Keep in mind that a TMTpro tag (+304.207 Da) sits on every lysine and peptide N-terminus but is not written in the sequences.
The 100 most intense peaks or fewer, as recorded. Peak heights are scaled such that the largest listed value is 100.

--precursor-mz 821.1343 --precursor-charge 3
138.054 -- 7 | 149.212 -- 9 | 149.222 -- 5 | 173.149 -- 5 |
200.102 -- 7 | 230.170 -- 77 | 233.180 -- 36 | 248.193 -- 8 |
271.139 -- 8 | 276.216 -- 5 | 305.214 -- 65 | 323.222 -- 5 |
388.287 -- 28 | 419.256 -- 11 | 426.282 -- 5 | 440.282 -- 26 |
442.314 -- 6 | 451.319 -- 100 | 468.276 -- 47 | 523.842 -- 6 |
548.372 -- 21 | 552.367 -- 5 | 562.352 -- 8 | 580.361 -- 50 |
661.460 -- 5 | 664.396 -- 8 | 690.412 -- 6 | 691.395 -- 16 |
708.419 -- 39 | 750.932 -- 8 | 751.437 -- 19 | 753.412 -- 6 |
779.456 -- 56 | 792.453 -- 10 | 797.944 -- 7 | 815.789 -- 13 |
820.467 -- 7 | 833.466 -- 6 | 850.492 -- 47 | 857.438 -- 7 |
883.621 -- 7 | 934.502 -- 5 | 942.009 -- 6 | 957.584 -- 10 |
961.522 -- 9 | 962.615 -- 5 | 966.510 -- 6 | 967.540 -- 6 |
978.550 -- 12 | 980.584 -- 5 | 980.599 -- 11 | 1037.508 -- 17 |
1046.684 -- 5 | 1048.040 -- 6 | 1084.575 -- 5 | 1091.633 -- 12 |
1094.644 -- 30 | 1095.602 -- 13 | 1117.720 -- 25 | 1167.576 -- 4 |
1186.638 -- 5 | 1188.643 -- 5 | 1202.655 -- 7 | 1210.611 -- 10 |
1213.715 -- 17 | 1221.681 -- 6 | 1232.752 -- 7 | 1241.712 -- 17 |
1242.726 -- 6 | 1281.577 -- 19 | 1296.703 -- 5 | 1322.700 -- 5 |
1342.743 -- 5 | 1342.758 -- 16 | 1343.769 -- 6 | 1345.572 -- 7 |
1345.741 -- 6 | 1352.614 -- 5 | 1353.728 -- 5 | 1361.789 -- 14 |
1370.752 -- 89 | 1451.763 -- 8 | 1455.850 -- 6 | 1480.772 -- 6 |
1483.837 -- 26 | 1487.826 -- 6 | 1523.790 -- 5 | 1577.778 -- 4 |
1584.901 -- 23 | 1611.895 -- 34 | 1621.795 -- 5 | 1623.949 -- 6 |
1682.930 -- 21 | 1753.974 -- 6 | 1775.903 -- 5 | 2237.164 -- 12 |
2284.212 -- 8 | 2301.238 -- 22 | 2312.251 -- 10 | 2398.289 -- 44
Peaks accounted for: 451.32 y1 +K | 580.36 y2 +E | 708.42 y3 +Q | 779.46 y4 +A | 850.49 y5 +A | 978.55 y6 +Q | 1091.63 y7 +L | 419.26 b1 +N | 426.28 b2^2 +K | 980.60 b3 +E | 1094.64 b4 +N | 1241.71 b5 +F | 1370.75 b6 +E | 1483.84 b7 +L | 1611.90 b8 +Q | 1682.93 b9 +A | 1753.97 b10 +A | 562.35 y2-H2O | 690.41 y3-H2O | 691.40 y3-NH3 | 833.47 y5-NH3 | 961.52 y6-NH3 | 1353.73 b6-NH3 | 797.94 b8-NH3^2 | 1213.72 a5 | 1342.76 a6 | 1455.85 a7 | 200.10 internal-QA | 271.14 internal-QAA | 305.21 intact tag | 1242.73 b5 13C | 1343.77 a6 13C
Putative IDs:
- NKENFELQAAQEK (0.99)
PTMs: only the fixed ones; Molecular formula: C90[13C]21H180N22[15N]6O33; Theoretical neutral mass: 2460.3794 Da; Bonds covered: 12 of 12; Protein: Ankyrin repeat domain-containing protein 17 (Ankrd17, Q99NH0); Order taken from the database: none

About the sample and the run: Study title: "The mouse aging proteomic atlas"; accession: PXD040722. The sample was sourced from Mus musculus. Experimental condition: strain: C57BL/6J; genotype: wild type; mixed in run: ages 6, 15, 24 and 30 months. The protease used was trypsin. MS/MS acquired on Orbitrap Fusion Lumos.